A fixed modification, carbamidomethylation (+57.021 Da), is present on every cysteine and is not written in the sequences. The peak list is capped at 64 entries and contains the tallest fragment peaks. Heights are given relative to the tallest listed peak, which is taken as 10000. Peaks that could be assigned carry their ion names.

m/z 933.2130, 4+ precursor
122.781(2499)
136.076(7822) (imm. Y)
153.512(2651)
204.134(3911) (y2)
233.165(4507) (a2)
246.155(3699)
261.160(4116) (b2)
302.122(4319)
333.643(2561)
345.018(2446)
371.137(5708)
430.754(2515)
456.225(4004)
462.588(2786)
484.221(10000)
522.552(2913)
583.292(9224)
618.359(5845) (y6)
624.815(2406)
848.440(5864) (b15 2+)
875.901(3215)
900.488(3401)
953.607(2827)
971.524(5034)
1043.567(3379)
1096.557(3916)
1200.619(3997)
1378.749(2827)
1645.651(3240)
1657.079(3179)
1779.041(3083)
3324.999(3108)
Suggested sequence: IFLPDGLLDRSEIPEYLNGEVAGDYGYDPFGLGK
Reliability: low, 60%
Close rivals: n/a
Observed mass: 3728.823 Da

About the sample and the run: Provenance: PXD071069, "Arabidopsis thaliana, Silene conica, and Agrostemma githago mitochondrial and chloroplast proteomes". Experimental condition: organism: Arabidopsis thaliana; strain: Col-0; material: purified chloroplasts from rosette leaves; time: about 9 weeks after sowing; medium: potting mix, short day (10 h light); extract: PreOmics iST lysis, S-trap tryptic digest. The digesting enzyme was trypsin. For these measurements the instrument was Q Exactive HF and fragmentation was done by HCD.